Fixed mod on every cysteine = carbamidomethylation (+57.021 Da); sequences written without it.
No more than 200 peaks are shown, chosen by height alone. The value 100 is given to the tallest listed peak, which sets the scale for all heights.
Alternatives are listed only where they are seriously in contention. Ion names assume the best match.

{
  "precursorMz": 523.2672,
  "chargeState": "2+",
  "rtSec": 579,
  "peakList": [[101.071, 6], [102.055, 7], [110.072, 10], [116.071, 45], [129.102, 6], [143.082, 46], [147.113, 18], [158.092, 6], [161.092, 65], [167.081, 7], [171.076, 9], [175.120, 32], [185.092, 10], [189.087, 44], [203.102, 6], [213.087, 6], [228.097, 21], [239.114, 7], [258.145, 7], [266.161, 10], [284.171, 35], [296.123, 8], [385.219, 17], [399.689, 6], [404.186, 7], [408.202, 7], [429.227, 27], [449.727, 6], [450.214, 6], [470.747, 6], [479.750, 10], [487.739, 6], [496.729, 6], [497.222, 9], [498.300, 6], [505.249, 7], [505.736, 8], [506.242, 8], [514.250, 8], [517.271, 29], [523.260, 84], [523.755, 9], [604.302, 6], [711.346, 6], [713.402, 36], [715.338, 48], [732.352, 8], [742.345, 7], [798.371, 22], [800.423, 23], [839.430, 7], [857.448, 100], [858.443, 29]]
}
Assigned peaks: 147.113 = y1; 284.171 = y2; 385.219 = y3; 498.300 = y4; 800.423 = y7; 857.448 = y8; 429.227 = y8(2+); 479.750 = y9(2+); 189.087 = b2; 450.214 = b9(2+); 129.102 = y1-H2O; 266.161 = y2-H2O; 839.430 = y8-H2O; 470.747 = y9-H2O(2+); 171.076 = b2-H2O; 228.097 = b3-H2O; 161.092 = a2; 239.114 = TH internal; 101.071 = imm Q; 110.072 = imm H
Putative peptide: STGSSQLTHK
Probability correct: 0.99
Also possible: none in contention
Mods: none
Elemental formula: C42H72N14O17
Calculated monoisotopic mass: 1044.5200 Da
Explained intensity: 44%
Bond coverage: 7 of 9
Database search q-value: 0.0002
Source protein: Tyrosine-protein kinase BAZ1B (BAZ1B, Q9UIG0)
Position in protein: 54-63
Order taken from the database: S4-Q6

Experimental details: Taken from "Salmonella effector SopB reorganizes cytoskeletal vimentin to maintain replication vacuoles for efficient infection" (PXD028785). Source organism: Homo sapiens. Sample details: material: cell lysate; extract: anti-vimentin immunoprecipitation. The digesting enzyme was trypsin. MS2 spectra: HCD, acquired on Q Exactive HF.